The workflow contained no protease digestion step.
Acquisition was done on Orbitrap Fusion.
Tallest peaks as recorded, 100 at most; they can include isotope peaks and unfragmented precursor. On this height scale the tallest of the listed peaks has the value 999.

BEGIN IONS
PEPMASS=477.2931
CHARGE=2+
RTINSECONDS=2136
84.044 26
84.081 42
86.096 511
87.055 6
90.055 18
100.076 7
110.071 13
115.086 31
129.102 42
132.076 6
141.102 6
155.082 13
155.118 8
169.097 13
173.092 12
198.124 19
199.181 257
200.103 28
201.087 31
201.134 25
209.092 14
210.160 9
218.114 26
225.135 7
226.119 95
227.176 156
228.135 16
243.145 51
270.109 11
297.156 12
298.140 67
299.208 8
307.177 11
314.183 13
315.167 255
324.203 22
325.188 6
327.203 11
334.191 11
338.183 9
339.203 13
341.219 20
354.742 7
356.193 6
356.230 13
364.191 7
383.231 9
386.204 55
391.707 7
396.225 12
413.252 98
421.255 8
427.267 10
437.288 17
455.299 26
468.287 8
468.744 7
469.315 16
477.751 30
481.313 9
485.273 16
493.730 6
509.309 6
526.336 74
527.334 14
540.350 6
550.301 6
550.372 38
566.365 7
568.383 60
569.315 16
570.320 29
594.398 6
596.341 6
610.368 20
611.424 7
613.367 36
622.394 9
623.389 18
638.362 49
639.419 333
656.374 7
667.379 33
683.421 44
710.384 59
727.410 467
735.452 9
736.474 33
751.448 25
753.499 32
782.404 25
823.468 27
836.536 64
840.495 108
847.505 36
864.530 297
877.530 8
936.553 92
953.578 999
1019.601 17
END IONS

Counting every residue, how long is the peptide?
It contains 9 residues.

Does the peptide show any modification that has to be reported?
No modification to report.

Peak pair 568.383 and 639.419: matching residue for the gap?
The separation is 71.036, consistent with alanine (A) at residue mass 71.037.

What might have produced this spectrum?
1) ILNKVAPQA | near certain

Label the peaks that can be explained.
90.055: y1, 218.114: y2, 315.167: y3, 386.204: y4, 485.273: y5, 613.367: y6, 727.410: y7, 840.495: y8, 227.176: b2, 341.219: b3, 469.315: b4, 568.383: b5, 639.419: b6, 736.474: b7, 864.530: b8, 200.103: y2-H2O, 201.087: y2-NH3, 297.156: y3-H2O, 298.140: y3-NH3, 596.341: y6-NH3, 710.384: y7-NH3, 823.468: y8-NH3, 550.372: b5-H2O, 622.394: b6-NH3, 847.505: b8-NH3, 199.181: a2, 611.424: a6, 836.536: a8, 468.287: p-H2O++, 953.578: p, 141.102: int. AP-CO, 169.097: int. AP, 198.124: int. PQ-CO, 226.119: int. PQ, 228.135: int. LN, 243.145: int. NK, 299.208: int. KVA, 356.230: int. LNK, 396.225: int. VAPQ, 413.252: int. NKVA, 455.299: int. LNKV, 84.044: imm. Q-NH3, 84.081: imm. K-NH3, 86.096: imm. L/I, 87.055: imm. N